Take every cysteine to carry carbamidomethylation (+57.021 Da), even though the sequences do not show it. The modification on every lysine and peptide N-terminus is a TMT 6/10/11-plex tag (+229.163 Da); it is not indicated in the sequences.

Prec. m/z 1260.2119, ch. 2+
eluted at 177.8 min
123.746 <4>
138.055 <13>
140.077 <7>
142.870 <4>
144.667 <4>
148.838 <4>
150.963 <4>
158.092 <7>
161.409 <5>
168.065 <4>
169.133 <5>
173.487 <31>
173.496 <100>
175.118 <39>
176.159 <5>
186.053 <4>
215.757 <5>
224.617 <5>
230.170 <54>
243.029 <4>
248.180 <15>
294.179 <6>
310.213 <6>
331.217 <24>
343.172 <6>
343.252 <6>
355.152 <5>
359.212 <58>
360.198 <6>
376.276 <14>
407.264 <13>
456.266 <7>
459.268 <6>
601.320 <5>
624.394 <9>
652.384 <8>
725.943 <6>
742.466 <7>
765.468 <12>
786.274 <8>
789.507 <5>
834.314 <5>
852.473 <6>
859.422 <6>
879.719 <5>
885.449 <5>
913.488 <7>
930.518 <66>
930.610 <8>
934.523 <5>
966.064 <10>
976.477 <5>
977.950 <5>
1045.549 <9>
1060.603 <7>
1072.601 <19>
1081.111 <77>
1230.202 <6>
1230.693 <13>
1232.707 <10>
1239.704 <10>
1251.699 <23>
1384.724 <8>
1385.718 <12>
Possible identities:
  EPPVLITRPLEDQLVMVGQR (very high)
Formula: C109[13C]4H192N29[15N]O32S
Calculated monoisotopic mass: 2518.4144 Da
Bond coverage: 10 of 19
Annotation: 158.092 -> y1-NH3; 175.118 -> y1; 230.170 -> cleaved tag; 294.179 -> PPV internal; 310.213 -> PVL internal; 331.217 -> a1; 343.172 -> y3-NH3; 359.212 -> b1; 360.198 -> y3; 407.264 -> PPVL internal; 456.266 -> b2; 459.268 -> y4; 624.394 -> a4; 652.384 -> b4; 765.468 -> b5; 913.488 -> y8-NH3; 930.518 -> y8; 934.523 -> y16 2+; 1045.549 -> y9; 1072.601 -> y19-NH3 2+; 1081.111 -> y19 2+; 1251.699 -> precursor-NH3 2+; 1384.724 -> y12; 1385.718 -> y12 13C

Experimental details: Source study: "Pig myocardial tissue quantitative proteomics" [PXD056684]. Source species: Sus scrofa domesticus. Sample conditions: strain: Large White; material: myocardial tissue. Proteins were subjected to digestion with trypsin. Data were collected with HCD fragmentation on Orbitrap Fusion.